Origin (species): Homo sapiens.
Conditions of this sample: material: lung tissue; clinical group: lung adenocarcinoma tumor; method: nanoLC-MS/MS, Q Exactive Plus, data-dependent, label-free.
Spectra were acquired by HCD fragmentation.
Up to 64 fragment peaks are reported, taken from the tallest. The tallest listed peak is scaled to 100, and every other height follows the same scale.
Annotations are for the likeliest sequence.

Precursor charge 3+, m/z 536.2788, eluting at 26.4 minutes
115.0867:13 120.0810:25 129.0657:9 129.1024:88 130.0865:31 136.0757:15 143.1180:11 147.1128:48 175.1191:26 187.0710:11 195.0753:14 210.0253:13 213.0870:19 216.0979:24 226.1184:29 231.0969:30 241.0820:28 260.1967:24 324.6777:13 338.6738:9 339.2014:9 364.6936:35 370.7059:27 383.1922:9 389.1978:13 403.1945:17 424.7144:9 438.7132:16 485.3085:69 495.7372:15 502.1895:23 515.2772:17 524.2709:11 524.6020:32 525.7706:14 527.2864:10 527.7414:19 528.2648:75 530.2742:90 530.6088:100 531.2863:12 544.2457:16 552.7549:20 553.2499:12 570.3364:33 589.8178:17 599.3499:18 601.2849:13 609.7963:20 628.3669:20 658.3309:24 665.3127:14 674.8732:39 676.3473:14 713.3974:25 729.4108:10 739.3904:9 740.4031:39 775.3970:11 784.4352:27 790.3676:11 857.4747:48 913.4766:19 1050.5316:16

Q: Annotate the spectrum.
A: y1+ +K = 147.1128, y2+ +L = 260.1967, y4+ +PQ = 485.3085, y5+ +N = 599.3499, y6+ +N = 713.3974, y7+ +A = 784.4352, y8+ +E = 913.4766, y9+ +H = 1050.5316, y9++ = 525.7706, y10++ +K = 589.8178, y12++ +GL = 674.8732, y13++ +E = 739.3904, y1-H2O+ = 129.1024, y1-NH3+ = 130.0865, b2-H2O+ = 241.0820, b6-H2O+ = 676.3473, b6-H2O++ = 338.6738, b7-H2O++ = 403.1945, b8-H2O++ = 438.7132, b9-H2O++ = 495.7372, b10-H2O++ = 552.7549, b10-NH3++ = 553.2499, b11-H2O++ = 601.2849, b12-H2O++ = 665.3127, a2+ = 231.0969, precursor-H2O+++ = 530.2742, precursor-NH3+++ = 530.6088, internal-EG = 187.0710, internal-PQ = 226.1184, internal-PQL = 339.2014

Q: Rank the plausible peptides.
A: EEGLKHEANNPQLK
Reliability: firm, 99%

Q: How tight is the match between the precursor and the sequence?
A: The calculated m/z comes out at 536.2776, for an error of +2.2 ppm.

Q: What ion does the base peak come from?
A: The m/z 530.6088 peak is precursor-NH3+++, meaning the whole peptide after loss of ammonia.

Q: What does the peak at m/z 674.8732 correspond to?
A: Ion y12++ is the peak at m/z 674.8732: the last 12 residues (GLKHEANNPQLK), charge 2+.

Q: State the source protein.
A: Stress-induced-phosphoprotein 1 (STIP1, P31948), residues 96 to 109.